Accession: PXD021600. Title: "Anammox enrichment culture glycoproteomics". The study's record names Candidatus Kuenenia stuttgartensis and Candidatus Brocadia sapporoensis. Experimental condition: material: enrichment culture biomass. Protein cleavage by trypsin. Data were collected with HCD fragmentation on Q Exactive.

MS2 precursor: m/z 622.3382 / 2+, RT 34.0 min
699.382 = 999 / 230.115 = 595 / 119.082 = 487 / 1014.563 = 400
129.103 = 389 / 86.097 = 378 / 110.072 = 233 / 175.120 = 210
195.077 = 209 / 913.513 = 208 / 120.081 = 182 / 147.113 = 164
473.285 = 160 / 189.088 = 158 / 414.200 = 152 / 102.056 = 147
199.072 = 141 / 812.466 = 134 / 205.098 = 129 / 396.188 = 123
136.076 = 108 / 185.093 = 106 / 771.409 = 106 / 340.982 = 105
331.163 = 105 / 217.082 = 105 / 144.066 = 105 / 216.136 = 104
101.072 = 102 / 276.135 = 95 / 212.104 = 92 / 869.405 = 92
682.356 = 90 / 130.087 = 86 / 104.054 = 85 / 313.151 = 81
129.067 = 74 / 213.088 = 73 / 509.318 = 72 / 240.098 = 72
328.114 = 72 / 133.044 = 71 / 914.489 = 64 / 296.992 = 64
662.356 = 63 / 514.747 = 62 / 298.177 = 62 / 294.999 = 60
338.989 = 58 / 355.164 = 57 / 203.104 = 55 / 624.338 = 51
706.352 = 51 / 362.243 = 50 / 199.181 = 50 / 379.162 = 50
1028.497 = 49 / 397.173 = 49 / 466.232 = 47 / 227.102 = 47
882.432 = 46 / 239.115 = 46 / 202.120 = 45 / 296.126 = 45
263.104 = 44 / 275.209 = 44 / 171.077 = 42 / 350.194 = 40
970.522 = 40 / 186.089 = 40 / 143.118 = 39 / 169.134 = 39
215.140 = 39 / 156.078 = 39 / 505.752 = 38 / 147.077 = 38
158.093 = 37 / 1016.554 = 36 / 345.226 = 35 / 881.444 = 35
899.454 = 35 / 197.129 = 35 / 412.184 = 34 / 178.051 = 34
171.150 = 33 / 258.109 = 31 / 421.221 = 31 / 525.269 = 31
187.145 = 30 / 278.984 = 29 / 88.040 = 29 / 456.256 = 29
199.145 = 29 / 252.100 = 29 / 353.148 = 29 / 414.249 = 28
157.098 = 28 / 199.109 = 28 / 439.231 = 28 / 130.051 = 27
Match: TQTTIPEQGIR
Confidence in the match: confident, 99%
Competing matches: none found
Elemental formula: C52H90N16O19 | Explained intensity: 49% | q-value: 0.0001 | Source protein: Putative NAD(P) oxidoreductase, FAD-containing subunit (KsCSTR_29670, Q1Q5P1) | Protein's organism: Kuenenia stuttgartiensis | Precursor neutral mass: 1242.662 Da | Order not fixed by the main ion series: T1-Q2, P6-E7, G9-I10
What each peak is:
- y(1), 175.120
- y(3), 345.226
- y(4), 473.285
- y(6), 699.382
- y(6) 2+, 350.194
- y(7), 812.466
- y(8), 913.513
- y(9), 1014.563
- b(2), 230.115
- b(3), 331.163
- b(8), 899.454
- y(1)-NH3, 158.093
- y(4)-NH3, 456.256
- y(6)-NH3, 682.356
- b(2)-H2O, 212.104
- b(2)-NH3, 213.088
- b(3)-H2O, 313.151
- b(4)-H2O, 414.200
- b(6)-H2O, 624.338
- b(8)-H2O, 881.444
- b(8)-NH3, 882.432
- a(2), 202.120
- internal TT-H2O, 185.093
- internal QG, 186.089
- internal TI-CO, 187.145
- internal TI-H2O, 197.129
- internal PE-CO, 199.109
- internal TT, 203.104
- internal TI, 215.140
- internal PE, 227.102
- internal EQ-H2O, 240.098
- internal EQ, 258.109
- internal PEQ, 355.164
- internal PEQG, 412.184
- internal PEQGI, 525.269
- imm. L/I, 86.097
- imm. Q, 101.072
- imm. E, 102.056